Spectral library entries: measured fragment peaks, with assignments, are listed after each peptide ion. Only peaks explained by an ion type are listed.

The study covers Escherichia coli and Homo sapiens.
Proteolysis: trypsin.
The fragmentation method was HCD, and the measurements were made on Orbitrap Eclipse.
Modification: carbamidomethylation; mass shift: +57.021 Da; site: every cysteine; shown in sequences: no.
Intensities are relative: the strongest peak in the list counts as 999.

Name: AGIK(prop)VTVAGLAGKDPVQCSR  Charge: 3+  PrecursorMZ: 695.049
173.128,106 internal VT-CO
175.119,183 y1
197.128,88 internal PV
201.123,137 internal VT
242.150,141 b3
298.212,107 internal IK(prop)
355.234,135 internal GIK(prop)
426.271,346 b4
550.240,87 y4
559.276,98 y10^2
614.669,96 y17^3
644.327,212 y12^2
652.364,106 y18^3
679.846,303 y13^2
729.380,233 y14^2
746.361,875 y6
779.904,999 y15^2
829.438,982 y16^2
861.390,348 y7
921.499,482 y17^2
1046.505,330 y9
1117.542,343 y10
1287.646,163 y12
1358.683,169 y13
P(correct): 90%

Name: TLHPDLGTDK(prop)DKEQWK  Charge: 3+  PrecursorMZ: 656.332
110.071,611 imm(H)
129.102,325 y1-H2O
130.086,130 y1-NH3
147.113,247 y1
159.092,125 imm(W)
187.144,403 a2
215.139,132 b2
333.192,142 y2
334.188,126 b3-H2O
352.198,612 b3
509.273,92 y7^2
584.957,376 y14^3
702.362,216 y11^2
718.389,122 y5
759.877,83 y12^2
799.399,147 y13-H2O^2
808.403,999 y13^2
833.416,118 y6
876.932,92 y14^2
933.480,91 y15^2
1017.540,90 y7
1290.634,112 y10
P(correct): 90%